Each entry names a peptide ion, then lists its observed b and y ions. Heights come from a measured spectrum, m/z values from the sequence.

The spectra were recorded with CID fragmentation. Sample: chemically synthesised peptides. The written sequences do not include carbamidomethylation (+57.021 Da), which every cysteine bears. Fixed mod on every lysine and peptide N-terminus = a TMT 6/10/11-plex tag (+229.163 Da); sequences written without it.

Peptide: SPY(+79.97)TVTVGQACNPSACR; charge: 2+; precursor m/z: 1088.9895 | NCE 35
1120.462 [1000] = y10 / 1860.777 [630] = y16 / 1057.517 [620] = b7 / 1320.578 [440] = y12 /
590.271 [370] = y5 / 935.382 [350] = y8 / 1219.531 [260] = y11 / 1063.441 [180] = y9 /
857.401 [160] = b5 / 317.202 [150] = b1 / 704.314 [150] = y6 / 930.892 [150] = y16++ /
1242.597 [150] = b9 / 864.345 [130] = y7 / 1313.634 [110] = b10 / 1587.708 [110] = b12 /
1419.647 [80] = y13 / 958.448 [60] = b6 / 1114.538 [60] = b8 / 1473.665 [60] = b11 /
1520.694 [60] = y14 / 1763.724 [60] = y15 / 657.285 [50] = b3 / 758.332 [50] = b4 /
1842.829 [50] = b15 / 406.187 [40] = y3 / 335.150 [20] = y2 / 660.793 [20] = y12++ /
760.851 [20] = y14++ / 882.366 [20] = y15++ / 560.735 [10] = y10++ / 1771.792 [10] = b14

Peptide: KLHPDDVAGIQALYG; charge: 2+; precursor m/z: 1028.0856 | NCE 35
909.038 [1000] = b13++ / 852.496 [840] = b12++ / 816.977 [800] = b11++ / 990.570 [540] = b14++ /
752.948 [390] = b10++ / 696.406 [310] = b9++ / 837.571 [310] = b3 / 1164.678 [220] = b6 /
1049.651 [150] = b5 / 667.895 [100] = b8++ / 1334.783 [90] = b8 / 1504.889 [90] = b10 /
632.377 [80] = b7++ / 587.428 [70] = b1 / 700.512 [70] = b2 / 1263.746 [70] = b7 /
1218.600 [50] = y12 / 1006.520 [30] = y10 / 551.282 [20] = y5 / 792.425 [20] = y8 /
891.493 [20] = y9 / 934.624 [20] = b4 / 1355.659 [20] = y13 / 1391.805 [20] = b9 /
734.875 [10] = y14++ / 1468.743 [10] = y14 / 1632.947 [10] = b11

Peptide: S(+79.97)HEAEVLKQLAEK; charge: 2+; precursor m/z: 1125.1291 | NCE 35
927.048 [1000] = y12++ / 793.998 [970] = y10++ / 376.276 [620] = y1 / 1174.756 [600] = y6 /
1586.988 [590] = y10 / 1287.840 [520] = y7 / 962.418 [510] = b6 / 937.495 [500] = b12++ /
576.355 [490] = y3 / 817.498 [470] = y5 / 1386.908 [470] = y8 / 505.318 [430] = y2 /
863.350 [400] = b5 / 689.440 [390] = y4 / 872.974 [340] = b11++ / 1853.090 [310] = y12 /
858.519 [280] = y11++ / 693.958 [240] = y8++ / 1515.951 [230] = y9 / 1744.940 [210] = b11 /
663.270 [200] = b3 / 734.307 [180] = b4 / 837.455 [160] = b10++ / 1873.983 [150] = b12 /
1673.903 [120] = b10 / 1560.819 [110] = b9 / 1716.031 [110] = y11 / 397.169 [100] = b1 /
780.913 [100] = b9++ / 1432.760 [100] = b8 / 534.227 [90] = b2 / 758.479 [80] = y9++ /
538.255 [70] = b7++ / 587.882 [50] = y6++ / 716.884 [50] = b8++ / 644.424 [20] = y7++

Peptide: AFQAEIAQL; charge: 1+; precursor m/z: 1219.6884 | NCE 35
889.498 [1000] = b6 / 776.414 [990] = b5 / 960.535 [910] = b7 / 1088.594 [860] = b8 /
576.334 [210] = b3 / 647.371 [200] = b4 / 448.276 [60] = b2 / 919.488 [10] = y8

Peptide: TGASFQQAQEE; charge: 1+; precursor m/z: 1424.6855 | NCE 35
949.494 [1000] = b7 / 821.435 [790] = b6 / 1020.531 [580] = b8 / 1148.590 [470] = b9 /
1277.632 [390] = b10 / 546.308 [370] = b4 / 693.377 [370] = b5 / 459.276 [270] = b3 /
1037.453 [170] = y9 / 604.257 [30] = y5 / 732.316 [30] = y6 / 1094.475 [30] = y10 /
476.199 [10] = y4 / 879.384 [10] = y7

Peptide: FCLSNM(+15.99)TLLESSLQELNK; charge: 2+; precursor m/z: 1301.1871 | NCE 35
1147.652 [1000] = y8 / 1276.695 [714] = y9 / 1212.595 [571] = b8 / 1389.779 [571] = y10 /
732.445 [428] = y4 / 490.319 [286] = y2 / 537.269 [286] = b2 / 603.403 [286] = y3 /
650.353 [286] = b3 / 851.428 [286] = b5 / 860.504 [286] = y5 / 973.588 [286] = y6 /
1060.620 [286] = y7 / 1099.511 [286] = b7 / 1454.722 [286] = b10 / 1502.863 [286] = y11 /
1603.910 [286] = y12 / 737.385 [143] = b4 / 998.464 [143] = b6 / 1325.679 [143] = b9